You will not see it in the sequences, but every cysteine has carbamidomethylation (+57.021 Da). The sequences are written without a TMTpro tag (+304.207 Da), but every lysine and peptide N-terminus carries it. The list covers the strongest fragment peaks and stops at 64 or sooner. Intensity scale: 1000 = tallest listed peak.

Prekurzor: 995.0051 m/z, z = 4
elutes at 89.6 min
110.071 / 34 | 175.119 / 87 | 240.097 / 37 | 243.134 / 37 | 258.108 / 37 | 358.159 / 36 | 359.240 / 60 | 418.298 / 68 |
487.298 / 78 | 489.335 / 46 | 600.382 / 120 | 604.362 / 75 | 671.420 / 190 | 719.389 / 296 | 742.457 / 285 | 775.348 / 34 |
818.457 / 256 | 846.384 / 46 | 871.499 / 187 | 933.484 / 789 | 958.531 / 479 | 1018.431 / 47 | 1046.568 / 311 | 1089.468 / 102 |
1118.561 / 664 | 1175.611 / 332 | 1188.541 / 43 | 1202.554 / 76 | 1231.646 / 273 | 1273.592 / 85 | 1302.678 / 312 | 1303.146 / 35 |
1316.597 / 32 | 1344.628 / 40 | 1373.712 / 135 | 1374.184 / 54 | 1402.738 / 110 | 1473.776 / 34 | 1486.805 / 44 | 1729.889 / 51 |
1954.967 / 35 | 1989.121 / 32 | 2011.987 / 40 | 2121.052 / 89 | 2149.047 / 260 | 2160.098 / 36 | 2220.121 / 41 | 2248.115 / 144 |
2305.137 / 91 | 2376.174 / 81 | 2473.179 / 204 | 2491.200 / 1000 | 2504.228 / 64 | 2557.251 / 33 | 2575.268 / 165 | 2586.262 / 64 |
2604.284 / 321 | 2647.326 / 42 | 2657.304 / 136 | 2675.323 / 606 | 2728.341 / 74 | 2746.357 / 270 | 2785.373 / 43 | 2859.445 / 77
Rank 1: LADDVDLEQVANETHGHVGADLAALCSEAALQAIR (prob. 0.99)
Modified residues: only the fixed ones; Monoisotopic mass: 3975.9921 Da; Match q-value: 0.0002; Source protein: Transitional endoplasmic reticulum ATPase (Vcp, P46462); Taxon: Rattus norvegicus; Precursor neutral mass: 3975.991 Da
Annotation:
110.071 / 34 (imm. H) | 175.119 / 87 (y1) | 240.097 / 37 (EQ-H2O internal) | 243.134 / 37 (LE internal) | 258.108 / 37 (EQ internal) | 358.159 / 36 (DLE internal) | 359.240 / 60 (y3) | 418.298 / 68 (b1) |
487.298 / 78 (y4) | 489.335 / 46 (b2) | 600.382 / 120 (y5) | 604.362 / 75 (b3) | 671.420 / 190 (y6) | 719.389 / 296 (b4) | 742.457 / 285 (y7) | 775.348 / 34 (n/a) |
818.457 / 256 (b5) | 846.384 / 46 (n/a) | 871.499 / 187 (y8) | 933.484 / 789 (b6) | 958.531 / 479 (y9) | 1018.431 / 47 (n/a) | 1046.568 / 311 (b7) | 1089.468 / 102 (n/a) |
1118.561 / 664 (y10) | 1175.611 / 332 (b8) | 1188.541 / 43 (n/a) | 1202.554 / 76 (n/a) | 1231.646 / 273 (y11) | 1273.592 / 85 (n/a) | 1302.678 / 312 (y12) | 1303.146 / 35 (n/a) |
1316.597 / 32 (n/a) | 1344.628 / 40 (n/a) | 1373.712 / 135 (y13) | 1374.184 / 54 (n/a) | 1402.738 / 110 (b10) | 1473.776 / 34 (b11) | 1486.805 / 44 (y14) | 1729.889 / 51 (y17) |
1954.967 / 35 (b15) | 1989.121 / 32 (n/a) | 2011.987 / 40 (b16) | 2121.052 / 89 (a17) | 2149.047 / 260 (b17) | 2160.098 / 36 (y21) | 2220.121 / 41 (a18) | 2248.115 / 144 (b18) |
2305.137 / 91 (b19) | 2376.174 / 81 (b20) | 2473.179 / 204 (b21-H2O) | 2491.200 / 1000 (b21) | 2504.228 / 64 (y24) | 2557.251 / 33 (y25-H2O) | 2575.268 / 165 (y25) | 2586.262 / 64 (b22-H2O) |
2604.284 / 321 (b22) | 2647.326 / 42 (a23) | 2657.304 / 136 (b23-H2O) | 2675.323 / 606 (b23) | 2728.341 / 74 (b24-H2O) | 2746.357 / 270 (b24) | 2785.373 / 43 (y27-NH3) | 2859.445 / 77 (b25)

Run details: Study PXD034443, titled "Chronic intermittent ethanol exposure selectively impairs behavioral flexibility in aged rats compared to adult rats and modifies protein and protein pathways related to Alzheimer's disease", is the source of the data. The sample analysed here came from Rattus norvegicus. Sample details: material: hippocampus; time: young adult (8 weeks old at start); tmt mix: ethanol gavage and water gavage rats; fraction: 17. Cleavage enzyme: trypsin. Instrument for these spectra: Q Exactive HF.